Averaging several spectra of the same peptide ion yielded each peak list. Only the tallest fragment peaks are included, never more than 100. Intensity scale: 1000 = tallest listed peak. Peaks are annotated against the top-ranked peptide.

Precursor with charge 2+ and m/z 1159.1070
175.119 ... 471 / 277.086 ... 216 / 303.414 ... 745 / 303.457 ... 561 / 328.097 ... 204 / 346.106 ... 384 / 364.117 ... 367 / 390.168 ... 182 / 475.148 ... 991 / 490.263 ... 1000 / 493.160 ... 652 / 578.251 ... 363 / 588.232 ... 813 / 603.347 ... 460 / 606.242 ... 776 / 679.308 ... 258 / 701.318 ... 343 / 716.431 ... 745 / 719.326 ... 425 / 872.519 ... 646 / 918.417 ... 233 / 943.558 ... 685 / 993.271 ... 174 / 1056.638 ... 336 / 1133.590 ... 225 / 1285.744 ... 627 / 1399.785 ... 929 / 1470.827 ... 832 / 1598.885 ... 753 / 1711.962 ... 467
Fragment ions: 175.119 [y1], 490.263 [y4], 603.347 [y5], 716.431 [y6], 872.519 [y8], 943.558 [y9], 1056.638 [y10], 1285.744 [y13], 1399.785 [y14], 1470.827 [y15], 1598.885 [y16], 1711.962 [y17], 364.117 [b3], 493.160 [b4], 606.242 [b5], 719.326 [b6], 918.417 [b8], 346.106 [b3-H2O], 475.148 [b4-H2O], 588.232 [b5-H2O], 701.318 [b6-H2O], 578.251 [a5], 277.086 [int. M(+15.99)E], 390.168 [int. M(+15.99)EI]
Suggested sequence: ESM(+15.99)EIIQANGATLAGVLISLDR (secure)
Modifications: oxidation on M3
Matched intensity: 86%
Protein: Orotate phosphoribosyltransferase (pyrE, P0A7E3)
Species: Escherichia coli
Order not fixed by the main ion series: E1-M3, G10-T12, G15-V16, S19-D21

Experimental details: Species: Escherichia coli. How were the ions fragmented? By HCD.